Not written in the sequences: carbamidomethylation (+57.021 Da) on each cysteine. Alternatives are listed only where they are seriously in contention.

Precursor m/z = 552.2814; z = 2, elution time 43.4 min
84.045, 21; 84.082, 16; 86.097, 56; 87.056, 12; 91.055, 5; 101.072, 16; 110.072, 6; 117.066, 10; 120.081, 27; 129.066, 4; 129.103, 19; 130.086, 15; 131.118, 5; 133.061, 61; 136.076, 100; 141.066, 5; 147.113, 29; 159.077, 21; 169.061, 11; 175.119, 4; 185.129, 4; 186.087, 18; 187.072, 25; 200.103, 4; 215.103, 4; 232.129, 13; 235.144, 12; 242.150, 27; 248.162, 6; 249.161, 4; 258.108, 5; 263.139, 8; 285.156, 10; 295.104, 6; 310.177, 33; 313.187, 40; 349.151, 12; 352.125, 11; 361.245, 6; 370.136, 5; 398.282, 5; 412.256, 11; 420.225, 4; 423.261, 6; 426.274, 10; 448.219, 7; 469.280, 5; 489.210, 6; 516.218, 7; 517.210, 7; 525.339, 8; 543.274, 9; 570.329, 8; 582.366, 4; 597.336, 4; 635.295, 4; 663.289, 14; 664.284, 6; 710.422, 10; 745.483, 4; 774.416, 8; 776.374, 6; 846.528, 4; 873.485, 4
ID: QGGSGFFIYK - almost certain
Mods: none | Elemental formula: C53H74N12O14 | Explained intensity: 52% | Cleavages seen: 6 of 9 | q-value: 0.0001 | Neutral mass: 1102.548 Da
Fragment annotation:
84.045: Imm-Q-NH3
84.082: Imm-K-NH3
86.097: Imm-L/I
101.072: a1
120.081: Imm-F
129.103: y1-H2O
130.086: y1-NH3
136.076: Imm-Y
147.113: y1
169.061: b2-NH3
186.087: b2
310.177: y2
349.151: int(GSGF)
370.136: b5-NH3
423.261: y3
516.218: b6-H2O
517.210: b6-NH3
543.274: precursor-H2O^2+
570.329: y4
663.289: b7-H2O
774.416: y6
776.374: b8-H2O
Looks chimeric with: IQAIVGQYVN/2 at m/z 552.81, with y1 133.061, y2 232.129, b2 242.150, b3 313.187, b4 426.274, b5 525.339, b6 582.366, b7 710.422, b8 873.485

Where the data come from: Protein cleavage by trypsin. Fragmentation: HCD.